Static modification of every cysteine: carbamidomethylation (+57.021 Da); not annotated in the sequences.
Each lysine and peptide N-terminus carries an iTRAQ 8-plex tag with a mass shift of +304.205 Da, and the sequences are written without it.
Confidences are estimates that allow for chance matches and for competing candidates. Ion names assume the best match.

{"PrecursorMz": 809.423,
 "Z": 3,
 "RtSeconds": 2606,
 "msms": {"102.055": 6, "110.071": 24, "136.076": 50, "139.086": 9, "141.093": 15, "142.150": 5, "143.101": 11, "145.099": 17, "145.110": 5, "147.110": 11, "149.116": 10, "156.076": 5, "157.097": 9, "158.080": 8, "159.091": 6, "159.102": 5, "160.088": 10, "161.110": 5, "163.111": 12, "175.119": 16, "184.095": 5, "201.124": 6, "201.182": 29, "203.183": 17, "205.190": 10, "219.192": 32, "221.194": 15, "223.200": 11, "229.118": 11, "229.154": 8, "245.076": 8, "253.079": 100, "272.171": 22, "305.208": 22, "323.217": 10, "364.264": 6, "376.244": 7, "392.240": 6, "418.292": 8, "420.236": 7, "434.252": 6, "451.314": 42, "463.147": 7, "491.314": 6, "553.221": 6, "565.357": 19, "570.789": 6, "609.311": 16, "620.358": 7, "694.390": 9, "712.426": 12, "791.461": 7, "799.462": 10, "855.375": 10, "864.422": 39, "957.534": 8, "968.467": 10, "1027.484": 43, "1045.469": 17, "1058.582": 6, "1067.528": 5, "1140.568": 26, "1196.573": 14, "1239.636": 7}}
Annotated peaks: 451.314: y1 | 565.357: y2 | 712.426: y3 | 799.462: y4 | 957.534: y6 | 1058.582: y7 | 968.467: y14²⁺ | 392.240: b1 | 491.314: b2 | 620.358: b3 | 864.422: b5 | 1027.484: b6 | 1140.568: b7 | 1239.636: b8 | 102.055: immonium E | 136.076: immonium Y
Candidates: {"SVEEDYIVETGTSFNK": 0.99}
Theoretical neutral mass: 2425.2474 Da
Intensity explained: 32%
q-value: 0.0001
Protein match: Putative flavin reductase (NADPH)-like isoform X1 (C7M84_016822, A0A3R7PFX0)
Residues: 172-187
Taxon: Penaeus vannamei
Precursor neutral mass: 2425.247 Da
Termini: one end was not made by the enzyme
Residues whose order the peaks leave open: E4-D5, G11-T12

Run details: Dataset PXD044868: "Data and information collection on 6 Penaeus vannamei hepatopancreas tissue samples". Sample species: Penaeus vannamei. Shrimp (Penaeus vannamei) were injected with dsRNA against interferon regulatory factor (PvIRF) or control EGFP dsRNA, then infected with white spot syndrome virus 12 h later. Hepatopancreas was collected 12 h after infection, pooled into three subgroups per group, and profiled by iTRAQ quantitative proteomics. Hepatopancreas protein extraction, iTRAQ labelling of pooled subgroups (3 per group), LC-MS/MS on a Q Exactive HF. Experimental condition: material: hepatopancreas; treatment: white spot syndrome virus infection; time: 12 h post infection. Protein digestion was performed with trypsin. MS/MS acquired on Q Exactive HF.